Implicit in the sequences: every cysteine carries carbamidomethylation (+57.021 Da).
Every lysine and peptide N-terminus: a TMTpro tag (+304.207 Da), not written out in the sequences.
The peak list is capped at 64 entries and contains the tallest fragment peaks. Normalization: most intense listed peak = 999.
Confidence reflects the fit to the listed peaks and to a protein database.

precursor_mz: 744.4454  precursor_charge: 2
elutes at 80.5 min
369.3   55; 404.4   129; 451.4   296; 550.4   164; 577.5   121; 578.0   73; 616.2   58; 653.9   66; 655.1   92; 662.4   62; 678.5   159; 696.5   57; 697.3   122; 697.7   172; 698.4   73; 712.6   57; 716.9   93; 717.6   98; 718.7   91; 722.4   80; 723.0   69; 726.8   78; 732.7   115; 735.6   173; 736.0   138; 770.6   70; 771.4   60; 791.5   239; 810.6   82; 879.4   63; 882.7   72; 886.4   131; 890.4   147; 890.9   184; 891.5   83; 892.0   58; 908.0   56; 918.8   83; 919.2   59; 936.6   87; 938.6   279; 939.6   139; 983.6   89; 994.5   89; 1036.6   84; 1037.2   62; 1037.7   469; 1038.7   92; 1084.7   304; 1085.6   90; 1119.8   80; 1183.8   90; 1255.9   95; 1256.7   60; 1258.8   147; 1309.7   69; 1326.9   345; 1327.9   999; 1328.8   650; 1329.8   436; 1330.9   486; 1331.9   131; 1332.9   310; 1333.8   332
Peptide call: GGMQIFVK (confidence 0.95)
Calculated monoisotopic mass: 1486.8827 Da | Matched intensity: 21% | Bonds covered: 4 of 7 | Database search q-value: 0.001 | Measured neutral mass: 1486.876 Da
What each peak is: 451.4 (y1) | 550.4 (b3 or y2) | 678.5 (b4) | 735.6 (precursor-H2O 2+) | 791.5 (b5) | 810.6 (y4) | 938.6 (b6) | 939.6 (b6 M+1) | 1037.7 (b7) | 1038.7 (b7 M+1)

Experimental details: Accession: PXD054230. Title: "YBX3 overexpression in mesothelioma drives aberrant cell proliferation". The sample was sourced from Homo sapiens. The sample: material: cultured cells; extract: OOPS interface (RNA-bound proteins); mixed conditions: mesothelioma patient-derived cell lines 7T, 8T, 13T and healthy primary control cells. Proteins were proteolysed with trypsin. Spectra were recorded on Orbitrap Fusion Lumos using CID fragmentation. Fragment tolerance: 0.5 m/z.